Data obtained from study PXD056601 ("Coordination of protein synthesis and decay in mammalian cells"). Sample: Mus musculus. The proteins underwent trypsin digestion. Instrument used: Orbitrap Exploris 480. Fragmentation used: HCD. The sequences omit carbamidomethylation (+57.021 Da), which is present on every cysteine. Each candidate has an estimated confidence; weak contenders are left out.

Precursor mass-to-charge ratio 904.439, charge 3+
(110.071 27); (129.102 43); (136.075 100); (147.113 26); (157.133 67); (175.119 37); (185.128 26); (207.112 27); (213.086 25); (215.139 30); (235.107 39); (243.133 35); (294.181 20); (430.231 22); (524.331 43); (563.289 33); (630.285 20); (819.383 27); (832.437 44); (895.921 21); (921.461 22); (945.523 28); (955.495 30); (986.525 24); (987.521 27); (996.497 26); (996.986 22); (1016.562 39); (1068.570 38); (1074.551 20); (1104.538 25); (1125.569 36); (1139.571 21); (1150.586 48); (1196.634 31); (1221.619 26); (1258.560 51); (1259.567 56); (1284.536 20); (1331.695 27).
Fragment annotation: 147.113 y1, 294.181 y2, 921.461 y8, 1139.571 y10, 185.128 b2, 895.921 b15^2, 129.102 y1-H2O, 157.133 a2, 110.071 Imm-H, 136.075 Imm-Y
Sequence: ALYDEESTIIHHYAFSENPTVFK (toss-up)
Likely co-fragmented peptide: AYLESEVAISEELVQK, 2+, precursor 904.47. Ions: 235.107 b2, 832.437 y7, 945.523 y8, 1016.562 y9, 1331.695 y12